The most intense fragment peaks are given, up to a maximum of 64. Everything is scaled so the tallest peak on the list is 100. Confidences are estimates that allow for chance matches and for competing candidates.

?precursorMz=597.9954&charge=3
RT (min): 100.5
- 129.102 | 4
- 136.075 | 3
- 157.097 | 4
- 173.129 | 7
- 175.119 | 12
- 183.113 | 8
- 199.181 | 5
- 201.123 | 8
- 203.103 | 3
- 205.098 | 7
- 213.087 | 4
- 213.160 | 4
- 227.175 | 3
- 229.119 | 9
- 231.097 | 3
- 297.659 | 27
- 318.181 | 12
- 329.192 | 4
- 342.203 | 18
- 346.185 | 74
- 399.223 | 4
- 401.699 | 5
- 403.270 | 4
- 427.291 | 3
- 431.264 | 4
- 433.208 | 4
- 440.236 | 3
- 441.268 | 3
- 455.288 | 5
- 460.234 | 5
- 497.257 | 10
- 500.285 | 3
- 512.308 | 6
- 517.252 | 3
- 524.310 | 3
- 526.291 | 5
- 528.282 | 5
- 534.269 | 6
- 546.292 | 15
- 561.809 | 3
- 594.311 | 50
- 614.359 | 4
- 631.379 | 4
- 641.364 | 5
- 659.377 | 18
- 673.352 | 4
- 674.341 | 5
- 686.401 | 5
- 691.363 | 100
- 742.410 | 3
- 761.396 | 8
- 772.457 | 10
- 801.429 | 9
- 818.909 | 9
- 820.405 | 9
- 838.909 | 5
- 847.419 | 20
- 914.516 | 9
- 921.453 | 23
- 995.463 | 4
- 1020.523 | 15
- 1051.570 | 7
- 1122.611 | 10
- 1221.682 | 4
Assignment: FGIIDLIVTEPPGGAHR (prob. 99%)
Monoisotopic mass: 1790.9679 Da; Error: -2.0 ppm; Intensity explained: 77%; Neutral mass: 1790.964 Da; Residues whose order the peaks leave open: F1-G2, G14-H16
Peak labels: 175.119 y1; 440.236 y4; 497.257 y5; 594.311 y6; 297.659 y6 2+; 691.363 y7; 346.185 y7 2+; 820.405 y8; 921.453 y9; 1020.523 y10; 205.098 b2; 318.181 b3; 431.264 b4; 546.292 b5; 659.377 b6; 772.457 b7; 674.341 y7-NH3; 401.699 y8-H2O 2+; 528.282 b5-H2O; 641.364 b6-H2O; 403.270 a4; 631.379 a6; 173.129 VT-CO internal; 183.113 VT-H2O internal; 199.181 II-CO internal; 201.123 VT internal; 203.103 TE-CO internal; 213.087 TE-H2O internal; 213.160 IV internal; 227.175 II internal; 229.119 ID internal; 231.097 TE internal; 342.203 IID internal; 399.223 GIID internal; 427.291 LIVT internal; 441.268 DLIV internal; 455.288 IIDL internal; 517.252 PPGGAH internal

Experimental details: The origin of the sample is Methylocystis hydrogenophila. The sample: strain: SC2; material: cells. Protein digestion was performed with trypsin. The data come from Q Exactive.